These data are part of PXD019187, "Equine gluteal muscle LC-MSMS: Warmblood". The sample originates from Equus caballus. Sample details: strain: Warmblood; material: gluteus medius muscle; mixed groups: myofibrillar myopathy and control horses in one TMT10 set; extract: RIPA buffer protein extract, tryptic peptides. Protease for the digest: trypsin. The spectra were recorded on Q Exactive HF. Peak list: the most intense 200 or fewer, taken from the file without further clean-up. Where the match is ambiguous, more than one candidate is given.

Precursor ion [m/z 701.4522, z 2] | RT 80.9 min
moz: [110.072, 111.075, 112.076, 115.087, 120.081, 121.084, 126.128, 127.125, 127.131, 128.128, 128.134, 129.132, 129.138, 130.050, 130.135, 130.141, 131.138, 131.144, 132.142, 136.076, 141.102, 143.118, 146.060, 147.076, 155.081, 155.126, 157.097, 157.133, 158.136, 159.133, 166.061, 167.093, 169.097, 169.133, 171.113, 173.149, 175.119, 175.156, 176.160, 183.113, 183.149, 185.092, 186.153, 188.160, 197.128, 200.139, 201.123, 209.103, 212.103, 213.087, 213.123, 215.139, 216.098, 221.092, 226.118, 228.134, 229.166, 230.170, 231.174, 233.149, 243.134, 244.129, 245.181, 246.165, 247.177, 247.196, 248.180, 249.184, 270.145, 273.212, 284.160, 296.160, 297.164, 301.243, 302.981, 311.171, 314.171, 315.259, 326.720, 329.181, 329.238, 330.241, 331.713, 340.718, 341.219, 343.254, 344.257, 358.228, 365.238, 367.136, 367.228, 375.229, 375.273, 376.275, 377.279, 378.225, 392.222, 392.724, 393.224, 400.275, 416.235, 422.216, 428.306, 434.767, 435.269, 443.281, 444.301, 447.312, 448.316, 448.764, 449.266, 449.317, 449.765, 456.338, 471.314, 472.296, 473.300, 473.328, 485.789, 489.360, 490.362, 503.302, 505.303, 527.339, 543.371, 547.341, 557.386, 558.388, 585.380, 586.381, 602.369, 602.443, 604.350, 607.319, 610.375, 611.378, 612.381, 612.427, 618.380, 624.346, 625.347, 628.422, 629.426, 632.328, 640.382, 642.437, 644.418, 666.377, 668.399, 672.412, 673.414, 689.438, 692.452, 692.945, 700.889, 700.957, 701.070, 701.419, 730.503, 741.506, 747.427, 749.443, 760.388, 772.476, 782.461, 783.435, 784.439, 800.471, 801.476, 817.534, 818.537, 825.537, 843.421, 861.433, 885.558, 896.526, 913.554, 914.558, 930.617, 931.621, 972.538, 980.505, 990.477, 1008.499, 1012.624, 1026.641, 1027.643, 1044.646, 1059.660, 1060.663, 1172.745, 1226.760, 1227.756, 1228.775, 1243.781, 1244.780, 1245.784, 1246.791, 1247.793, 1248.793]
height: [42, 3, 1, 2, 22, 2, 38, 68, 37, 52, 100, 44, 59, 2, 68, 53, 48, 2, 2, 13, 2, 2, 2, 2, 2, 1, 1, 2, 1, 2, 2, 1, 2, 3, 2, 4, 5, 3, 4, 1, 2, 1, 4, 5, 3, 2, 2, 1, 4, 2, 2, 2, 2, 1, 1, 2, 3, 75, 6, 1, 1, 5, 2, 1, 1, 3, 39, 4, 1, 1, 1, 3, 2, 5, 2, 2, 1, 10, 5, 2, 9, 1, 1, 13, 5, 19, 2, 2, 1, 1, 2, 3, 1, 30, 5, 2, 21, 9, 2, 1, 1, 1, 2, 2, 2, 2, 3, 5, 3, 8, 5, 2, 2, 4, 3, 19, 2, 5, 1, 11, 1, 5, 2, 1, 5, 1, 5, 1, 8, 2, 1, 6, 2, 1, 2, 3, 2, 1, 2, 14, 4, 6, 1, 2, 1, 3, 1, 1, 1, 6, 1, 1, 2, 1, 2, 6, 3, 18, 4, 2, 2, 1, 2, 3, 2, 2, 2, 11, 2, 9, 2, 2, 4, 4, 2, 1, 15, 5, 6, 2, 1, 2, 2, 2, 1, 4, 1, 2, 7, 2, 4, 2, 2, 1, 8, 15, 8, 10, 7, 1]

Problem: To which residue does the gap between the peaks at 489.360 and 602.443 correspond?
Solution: Taking the difference yields 113.083, in agreement with leucine or isoleucine (L/I), residue mass 113.084.

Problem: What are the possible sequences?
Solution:
1) (tmt)-LELSQLLK(tmt) | 99%

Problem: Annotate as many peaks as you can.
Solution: 126.128 tag reporter; 127.125 tag reporter; 127.131 tag reporter; 128.128 tag reporter; 128.134 tag reporter; 129.132 tag reporter; 129.138 tag reporter; 130.135 tag reporter; 130.141 tag reporter; 131.138 tag reporter; 131.144 tag reporter; 132.142 tag reporter isotope; 230.170 cleaved tag; 231.174 cleaved tag isotope; 311.171 int(LSQ-H2O); 315.259 a1; 329.181 int(LSQ); 343.254 b1; 344.257 b1 isotope; 376.275 y1; 377.279 y1 isotope; 444.301 a2; 472.296 b2; 473.300 b2 isotope; 489.360 y2; 490.362 y2 isotope; 557.386 a3; 558.388 a3 isotope; 585.380 b3; 586.381 b3 isotope; 602.443 y3; 644.418 a4; 672.412 b4; 673.414 b4 isotope; 692.452 prec-H2O++; 692.945 prec-NH3++; 730.503 y4; 772.476 a5; 782.461 b5-H2O; 800.471 b5; 801.476 b5 isotope; 817.534 y5; 818.537 y5 isotope; 885.558 a6; 896.526 b6-NH3; 913.554 b6; 914.558 b6 isotope; 930.617 y6; 931.621 y6 isotope; 1026.641 b7; 1027.643 b7 isotope; 1059.660 y7; 1060.663 y7 isotope